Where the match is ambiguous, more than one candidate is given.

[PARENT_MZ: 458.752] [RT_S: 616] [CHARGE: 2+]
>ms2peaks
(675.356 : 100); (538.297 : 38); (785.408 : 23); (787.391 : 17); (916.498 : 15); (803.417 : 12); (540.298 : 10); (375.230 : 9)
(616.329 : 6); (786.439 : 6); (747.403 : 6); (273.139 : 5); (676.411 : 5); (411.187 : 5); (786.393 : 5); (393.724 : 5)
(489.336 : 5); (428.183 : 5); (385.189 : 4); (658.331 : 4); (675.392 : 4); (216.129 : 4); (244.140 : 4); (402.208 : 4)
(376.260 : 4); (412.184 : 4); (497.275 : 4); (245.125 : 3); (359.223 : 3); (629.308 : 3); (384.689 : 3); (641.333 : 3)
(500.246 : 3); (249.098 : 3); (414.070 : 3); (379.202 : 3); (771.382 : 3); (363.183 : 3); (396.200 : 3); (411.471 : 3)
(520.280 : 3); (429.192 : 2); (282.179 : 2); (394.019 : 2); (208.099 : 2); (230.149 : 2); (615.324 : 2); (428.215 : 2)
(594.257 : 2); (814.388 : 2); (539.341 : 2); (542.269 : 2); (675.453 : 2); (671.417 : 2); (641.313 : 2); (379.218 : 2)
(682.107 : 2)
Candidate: IQHYISR, 0.95
Mods: none | Molecular formula: C41H65N13O11 | Calculated mass: 915.4926 Da | Matched intensity: 58% | Bond coverage: 4 of 6 | Taxon: Flavobacterium johnsoniae | Precursor neutral mass: 915.489 Da | Order not fixed by the main ion series: I5-R7
Fragment annotation:
* 375.230 = y3
* 538.297 = y4
* 675.356 = y5
* 803.417 = y6
* 402.208 = y6++
* 379.202 = b3
* 542.269 = b4
* 244.140 = y2-H2O
* 245.125 = y2-NH3
* 520.280 = y4-H2O
* 658.331 = y5-NH3
* 785.408 = y6-H2O
* 786.393 = y6-NH3
* 363.183 = b6-NH3++
* 916.498 = parent

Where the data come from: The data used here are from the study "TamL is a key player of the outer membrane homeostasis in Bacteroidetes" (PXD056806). Derived from Flavobacterium johnsoniae. Sample details: medium: CYE medium. Digestion enzyme: trypsin. Analysis was carried out on timsTOF Pro.